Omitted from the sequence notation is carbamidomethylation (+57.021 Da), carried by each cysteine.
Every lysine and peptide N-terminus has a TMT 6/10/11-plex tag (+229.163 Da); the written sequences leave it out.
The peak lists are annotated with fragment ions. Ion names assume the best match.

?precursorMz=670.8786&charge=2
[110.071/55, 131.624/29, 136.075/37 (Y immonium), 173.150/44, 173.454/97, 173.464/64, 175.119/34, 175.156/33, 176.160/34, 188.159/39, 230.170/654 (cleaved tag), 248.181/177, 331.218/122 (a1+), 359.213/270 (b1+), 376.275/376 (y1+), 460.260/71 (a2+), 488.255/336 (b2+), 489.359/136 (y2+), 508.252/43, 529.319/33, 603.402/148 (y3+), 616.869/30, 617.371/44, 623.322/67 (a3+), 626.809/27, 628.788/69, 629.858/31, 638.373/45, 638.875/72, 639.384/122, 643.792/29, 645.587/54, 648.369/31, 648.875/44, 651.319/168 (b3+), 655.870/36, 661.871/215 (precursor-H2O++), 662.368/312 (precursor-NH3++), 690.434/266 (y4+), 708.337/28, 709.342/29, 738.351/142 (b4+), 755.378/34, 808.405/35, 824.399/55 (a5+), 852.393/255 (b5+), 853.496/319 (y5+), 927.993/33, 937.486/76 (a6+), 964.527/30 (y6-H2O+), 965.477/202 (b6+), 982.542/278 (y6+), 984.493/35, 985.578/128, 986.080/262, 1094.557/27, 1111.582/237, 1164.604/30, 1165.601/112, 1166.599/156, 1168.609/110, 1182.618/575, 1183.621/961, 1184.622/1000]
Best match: EEYSNLK [near certain, 99%]
Modified residues: only the fixed ones | Monoisotopic mass: 1339.7389 Da | Error: +2.8 ppm | Bonds covered: 6 of 6 | Protein match: Attractin (ATRN, O75882) | Position in protein: 332-338 | Taxon: Homo sapiens | Measured neutral mass: 1339.743 Da

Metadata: The specimen is from Homo sapiens. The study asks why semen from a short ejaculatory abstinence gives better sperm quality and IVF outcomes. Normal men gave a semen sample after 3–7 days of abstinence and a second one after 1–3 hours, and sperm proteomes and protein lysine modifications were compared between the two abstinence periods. The sample: material: sperm from semen; clinical group: normal. Digestion of the proteins employed trypsin. The instrument was Orbitrap Fusion, and the fragmentation method was HCD.